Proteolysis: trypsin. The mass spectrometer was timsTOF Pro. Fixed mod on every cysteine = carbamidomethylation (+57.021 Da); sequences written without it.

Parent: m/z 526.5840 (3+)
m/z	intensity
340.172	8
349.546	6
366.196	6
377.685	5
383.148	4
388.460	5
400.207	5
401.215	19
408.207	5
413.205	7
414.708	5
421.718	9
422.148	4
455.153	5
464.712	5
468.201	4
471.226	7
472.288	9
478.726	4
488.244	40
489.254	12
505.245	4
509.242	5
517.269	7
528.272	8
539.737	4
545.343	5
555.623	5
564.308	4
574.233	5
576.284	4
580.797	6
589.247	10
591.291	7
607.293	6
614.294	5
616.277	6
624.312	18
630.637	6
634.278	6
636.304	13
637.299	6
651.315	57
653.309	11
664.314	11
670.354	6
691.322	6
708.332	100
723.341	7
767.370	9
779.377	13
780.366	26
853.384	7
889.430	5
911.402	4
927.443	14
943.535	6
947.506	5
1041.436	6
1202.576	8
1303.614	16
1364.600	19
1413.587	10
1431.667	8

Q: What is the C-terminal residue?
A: Arginine, symbol R.

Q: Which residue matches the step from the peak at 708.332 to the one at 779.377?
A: Gap of 71.045 observed, consistent with residue mass 71.037 for alanine (A).

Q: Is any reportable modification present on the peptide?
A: None to report.

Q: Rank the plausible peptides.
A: FNKDFFAGYSPER - confident, 99%

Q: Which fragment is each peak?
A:
- 401.215: y3
- 471.226: y4-NH3
- 488.244: y4
- 505.245: b4
- 634.278: y5-NH3
- 651.315: y5
- 691.322: y6-NH3
- 708.332: y6
- 779.377: y7
- 853.384: b7-NH3
- 927.443: b8

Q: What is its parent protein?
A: UDP-glucose/GDP-mannose dehydrogenase (Fjoh_0356, A5FN34), residues 151 to 163.

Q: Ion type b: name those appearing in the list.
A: b4 and b8.

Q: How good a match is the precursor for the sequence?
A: A theoretical m/z of 526.5843 puts the error at -0.6 ppm.

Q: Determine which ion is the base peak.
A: Identity of m/z 708.332: y6 - the last 6 residues (GYSPER), charge 1+.